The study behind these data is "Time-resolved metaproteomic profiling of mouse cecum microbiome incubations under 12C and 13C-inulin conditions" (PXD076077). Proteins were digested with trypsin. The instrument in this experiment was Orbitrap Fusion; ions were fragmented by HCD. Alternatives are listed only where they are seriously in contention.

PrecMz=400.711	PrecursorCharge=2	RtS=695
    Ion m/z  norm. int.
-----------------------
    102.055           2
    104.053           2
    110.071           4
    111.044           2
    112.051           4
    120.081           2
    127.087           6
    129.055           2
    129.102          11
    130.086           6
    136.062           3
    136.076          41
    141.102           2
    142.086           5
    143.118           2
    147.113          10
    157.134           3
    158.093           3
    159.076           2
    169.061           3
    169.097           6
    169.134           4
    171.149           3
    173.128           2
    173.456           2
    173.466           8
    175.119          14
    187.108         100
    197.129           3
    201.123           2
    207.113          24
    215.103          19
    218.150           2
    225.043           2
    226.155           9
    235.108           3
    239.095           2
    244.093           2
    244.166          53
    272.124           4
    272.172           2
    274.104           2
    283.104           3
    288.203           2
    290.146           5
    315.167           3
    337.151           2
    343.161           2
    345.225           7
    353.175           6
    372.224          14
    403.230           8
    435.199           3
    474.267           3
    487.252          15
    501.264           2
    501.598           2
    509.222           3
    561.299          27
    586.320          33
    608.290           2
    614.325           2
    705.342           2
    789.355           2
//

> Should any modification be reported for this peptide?
None.

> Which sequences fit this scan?
DVVDGAPK [98%]

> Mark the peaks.
129.102: y1-H2O, 130.086: y1-NH3, 141.102: internal-AP-CO, 147.113: y1, 169.097: internal-AP, 187.108: a2, 215.103: b2, 226.155: y2-H2O, 244.093: internal-DGA, 244.166: y2, 272.124: internal-VDG, 343.161: internal-VDGA, 372.224: y4, 487.252: y5, 586.320: y6

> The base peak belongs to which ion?
m/z 187.108 is identified as a2, representing the first 2 residues (DV), charge 1+, minus CO.

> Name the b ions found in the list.
b2.

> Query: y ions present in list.
y1, y2, y4, y5 and y6.